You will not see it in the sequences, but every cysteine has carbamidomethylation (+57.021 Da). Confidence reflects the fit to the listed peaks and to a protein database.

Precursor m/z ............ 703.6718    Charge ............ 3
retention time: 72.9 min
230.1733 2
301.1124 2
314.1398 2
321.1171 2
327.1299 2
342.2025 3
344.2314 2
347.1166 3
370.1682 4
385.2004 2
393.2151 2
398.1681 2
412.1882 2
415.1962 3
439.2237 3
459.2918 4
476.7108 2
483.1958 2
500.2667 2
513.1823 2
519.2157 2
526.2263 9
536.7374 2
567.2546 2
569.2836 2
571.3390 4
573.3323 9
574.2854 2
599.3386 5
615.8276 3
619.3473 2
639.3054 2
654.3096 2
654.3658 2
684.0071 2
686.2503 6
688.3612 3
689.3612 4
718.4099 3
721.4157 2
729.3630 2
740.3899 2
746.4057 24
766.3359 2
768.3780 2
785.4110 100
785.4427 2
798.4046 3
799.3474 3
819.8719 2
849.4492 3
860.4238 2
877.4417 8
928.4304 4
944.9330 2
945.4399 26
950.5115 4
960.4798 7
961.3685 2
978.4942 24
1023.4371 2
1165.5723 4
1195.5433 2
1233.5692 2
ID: KEELVFMTWCPDNAQIK (firm)
Monoisotopic mass: 2108.0071 Da
Precursor error: -6.4 ppm
Share of listed intensity explained: 75%
Bond coverage: 10 of 16
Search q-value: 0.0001
From protein: Destrin-like (cfl1l, A0A8C9YPG2)
Position in protein: 88-104
Observed mass: 2107.994 Da
Residues whose order the peaks leave open: K1-L4, A14-K17
Annotated peaks: 301.1124 (int(DNA)) | 327.1299 (int(PDN)) | 342.2025 (int(ELV)) | 347.1166 (int(WC)) | 393.2151 (y7++) | 398.1681 (int(PDNA)) | 439.2237 (b7++) | 459.2918 (y4) | 500.2667 (b4) | 526.2263 (int(PDNAQ)) | 571.3390 (a5) | 573.3323 (y5) | 574.2854 (b9-NH3++) | 599.3386 (b5) | 639.3054 (int(PDNAQI)) | 688.3612 (y6) | 718.4099 (a6) | 746.4057 (b6) | 768.3780 (y7-NH3) | 785.4110 (y7) | 849.4492 (a7) | 860.4238 (b7-NH3) | 877.4417 (b7) | 928.4304 (y8-NH3) | 945.4399 (y8) | 960.4798 (b8-H2O) | 978.4942 (b8)

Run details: Digestion: trypsin. For these measurements the instrument was timsTOF Pro.